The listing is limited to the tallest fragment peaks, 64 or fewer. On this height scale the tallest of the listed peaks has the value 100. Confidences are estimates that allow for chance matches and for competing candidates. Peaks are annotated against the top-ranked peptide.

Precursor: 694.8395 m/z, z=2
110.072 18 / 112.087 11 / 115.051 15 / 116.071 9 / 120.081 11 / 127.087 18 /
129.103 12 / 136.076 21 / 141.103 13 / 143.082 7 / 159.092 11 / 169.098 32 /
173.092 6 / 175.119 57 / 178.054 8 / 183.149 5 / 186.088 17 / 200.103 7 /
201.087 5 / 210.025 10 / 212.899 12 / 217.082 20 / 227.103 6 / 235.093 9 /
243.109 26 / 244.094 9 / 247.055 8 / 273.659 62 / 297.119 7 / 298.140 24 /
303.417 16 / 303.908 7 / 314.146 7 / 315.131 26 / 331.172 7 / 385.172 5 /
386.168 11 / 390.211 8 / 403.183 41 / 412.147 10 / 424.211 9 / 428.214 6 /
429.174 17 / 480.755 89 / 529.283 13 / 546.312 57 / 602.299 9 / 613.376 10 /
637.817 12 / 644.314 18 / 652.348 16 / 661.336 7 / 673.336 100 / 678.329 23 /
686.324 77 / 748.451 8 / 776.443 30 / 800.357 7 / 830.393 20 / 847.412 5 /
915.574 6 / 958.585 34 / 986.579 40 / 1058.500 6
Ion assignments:
* 112.087 = imm(R-NH3)
* 115.051 = b1
* 159.092 = imm(W)
* 175.119 = y1
* 186.088 = b2
* 200.103 = internal-AGA
* 243.109 = b3
* 244.094 = internal-GAD
* 314.146 = b4
* 315.131 = internal-AGAD
* 331.172 = y6++
* 424.211 = y7++
* 429.174 = b5
* 480.755 = y8++
* 529.283 = y5-NH3
* 546.312 = y5
* 602.299 = y11++
* 637.817 = y12++
* 644.314 = y6-NH3
* 661.336 = y6
* 686.324 = p-NH3++
* 830.393 = y7-NH3
* 847.412 = y7
* 1058.500 = y9-NH3
Likeliest peptide: [Carbamyl]-AAGADLWDGSARR (prob. 85%)
Modifications: carbamylation on the N-terminus; Chemical formula: C57H89N21O20; Backbone bonds with an ion: 9 of 12; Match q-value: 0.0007; Protein match: OmpA-like domain-containing protein (NITINOP_1832, A0A0S4KR14); Location: 382-394; Precursor neutral mass: 1387.664 Da

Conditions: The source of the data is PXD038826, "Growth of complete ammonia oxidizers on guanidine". The specimen is from Candidatus Nitrospira inopinata. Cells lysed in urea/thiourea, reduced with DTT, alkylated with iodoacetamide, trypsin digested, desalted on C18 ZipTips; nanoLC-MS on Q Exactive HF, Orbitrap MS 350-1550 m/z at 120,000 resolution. Peptides were generated by digestion with trypsin. Fragmentation by HCD; spectra measured on Q Exactive HF.